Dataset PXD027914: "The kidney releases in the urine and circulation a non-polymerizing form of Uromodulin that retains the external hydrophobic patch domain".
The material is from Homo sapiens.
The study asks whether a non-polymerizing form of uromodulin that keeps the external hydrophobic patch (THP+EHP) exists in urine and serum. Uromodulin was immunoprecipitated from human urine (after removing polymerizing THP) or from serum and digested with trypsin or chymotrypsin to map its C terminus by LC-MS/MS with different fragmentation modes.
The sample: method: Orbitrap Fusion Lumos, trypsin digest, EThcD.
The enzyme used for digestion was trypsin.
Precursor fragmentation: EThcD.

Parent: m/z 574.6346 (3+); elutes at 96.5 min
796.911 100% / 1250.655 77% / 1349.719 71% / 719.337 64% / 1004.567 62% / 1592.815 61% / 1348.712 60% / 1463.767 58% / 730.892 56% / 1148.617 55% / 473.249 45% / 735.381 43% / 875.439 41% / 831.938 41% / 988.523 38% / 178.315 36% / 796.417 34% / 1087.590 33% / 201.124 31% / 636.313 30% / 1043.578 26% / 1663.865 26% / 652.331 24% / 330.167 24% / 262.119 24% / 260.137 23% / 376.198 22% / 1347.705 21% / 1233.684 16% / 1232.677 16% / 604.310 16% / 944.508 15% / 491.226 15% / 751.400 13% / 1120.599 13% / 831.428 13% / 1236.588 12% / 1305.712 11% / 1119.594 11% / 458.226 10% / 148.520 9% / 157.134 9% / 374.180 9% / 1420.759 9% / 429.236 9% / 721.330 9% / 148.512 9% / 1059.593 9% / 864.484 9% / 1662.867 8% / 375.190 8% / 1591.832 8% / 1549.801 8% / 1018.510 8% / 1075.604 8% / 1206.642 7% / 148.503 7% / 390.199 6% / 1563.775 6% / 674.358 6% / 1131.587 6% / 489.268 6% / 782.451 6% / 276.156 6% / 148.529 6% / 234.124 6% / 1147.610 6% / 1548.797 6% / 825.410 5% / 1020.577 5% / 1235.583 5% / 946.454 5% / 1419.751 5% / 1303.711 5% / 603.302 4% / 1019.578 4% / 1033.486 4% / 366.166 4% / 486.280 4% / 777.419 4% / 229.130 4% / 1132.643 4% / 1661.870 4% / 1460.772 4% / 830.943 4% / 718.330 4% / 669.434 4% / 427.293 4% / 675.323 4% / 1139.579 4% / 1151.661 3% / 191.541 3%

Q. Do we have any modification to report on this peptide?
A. No modification to report.

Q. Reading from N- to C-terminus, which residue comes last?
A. Lysine, K.

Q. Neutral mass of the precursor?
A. Mass (neutral) 1720.882 Da, computed as (m/z − 1.00728) × 3.

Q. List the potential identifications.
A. NFPDLDRIVYVNEK (confidence 0.99)

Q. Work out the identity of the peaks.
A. a2 = 234.12, z2 = 260.14, b2 = 262.12, y2 = 276.16, z3 = 374.18, z3+H = 375.19, c3 = 376.20, y3 = 390.20, z4 = 473.25, y4 = 489.27, c4 = 491.23, c5-H = 603.30, c5 = 604.31, z5 = 636.31, y5 = 652.33, z11(2+) = 674.36, c6-H = 718.33, c6 = 719.34, y12(2+) = 730.89, z6 = 735.38, y6 = 751.40, z13(2+) = 796.42, c13(2+) = 796.91, y7 = 864.48, c7 = 875.44, c8 = 988.52, z8 = 1004.57, y8 = 1020.58, c9 = 1087.59, z9 = 1119.59, z9+H = 1120.60, z10 = 1232.68, z10+H = 1233.68, c10 = 1250.66, z11 = 1347.71, z11+H = 1348.71, c11 = 1349.72, y12 = 1460.77, c12 = 1463.77, z13 = 1591.83, c13 = 1592.82

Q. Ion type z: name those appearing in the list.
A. z2, z3, z4, z5, z6, z8, z9, z10, z11 and z13.

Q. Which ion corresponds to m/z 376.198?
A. The signal at m/z 376.198 is annotated c3: the first 3 residues (NFP), charge 1+.